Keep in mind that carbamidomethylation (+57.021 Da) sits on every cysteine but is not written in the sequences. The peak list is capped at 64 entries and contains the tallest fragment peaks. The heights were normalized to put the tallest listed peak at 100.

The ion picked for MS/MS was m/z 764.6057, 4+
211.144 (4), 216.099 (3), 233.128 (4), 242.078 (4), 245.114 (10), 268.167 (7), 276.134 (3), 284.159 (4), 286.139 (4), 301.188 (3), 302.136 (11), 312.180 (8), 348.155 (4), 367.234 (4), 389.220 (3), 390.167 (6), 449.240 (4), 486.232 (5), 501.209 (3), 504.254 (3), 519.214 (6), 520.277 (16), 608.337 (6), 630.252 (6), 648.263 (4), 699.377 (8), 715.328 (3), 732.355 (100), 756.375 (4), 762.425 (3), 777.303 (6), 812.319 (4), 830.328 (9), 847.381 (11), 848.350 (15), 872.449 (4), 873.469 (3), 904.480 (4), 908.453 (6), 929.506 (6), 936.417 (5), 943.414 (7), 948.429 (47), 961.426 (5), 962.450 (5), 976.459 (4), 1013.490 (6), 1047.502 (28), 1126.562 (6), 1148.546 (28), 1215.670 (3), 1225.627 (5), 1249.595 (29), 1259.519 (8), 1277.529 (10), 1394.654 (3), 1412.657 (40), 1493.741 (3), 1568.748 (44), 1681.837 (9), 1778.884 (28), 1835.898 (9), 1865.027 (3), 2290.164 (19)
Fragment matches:
PI internal 211.144
GPI internal 268.167
LGD internal 286.139
y2 312.180
PIGV internal 367.234
PYE internal 390.167
y3 449.240
b6-H2O 501.209
y4 520.277
b7-H2O 630.252
b7 648.263
y6-NH3 715.328
y6 732.355
b8 777.303
b9-H2O 830.328
y7 847.381
b9 848.350
b10-H2O 943.414
y8 948.429
b10 961.426
y9 1047.502
y10 1148.546
y11 1249.595
b14-H2O 1259.519
b14 1277.529
y12-H2O 1394.654
y12 1412.657
y14 1568.748
y15 1681.837
y16 1778.884
y17 1835.898
Match: GSGGPYEEALGDSGPIGVYTTVTDPDAHHR (confident)
PTMs: none; Formula: C131H195N37O48; Error: -0.6 ppm; Bonds covered: 18 of 29; Residues the ladder does not order: G1-E7, G11-S13, G17-V18, P25-D26, H29-R30

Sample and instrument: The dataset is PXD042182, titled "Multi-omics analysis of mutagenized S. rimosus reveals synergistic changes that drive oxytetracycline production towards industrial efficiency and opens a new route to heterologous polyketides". The analysed material came from Streptomyces rimosus subsp. rimosus. Sample details: material: cells. Proteins were digested with trypsin. The peptides were measured on Q Exactive HF. Where isotope peaks gave a fragment's charge, it was converted to its singly charged m/z.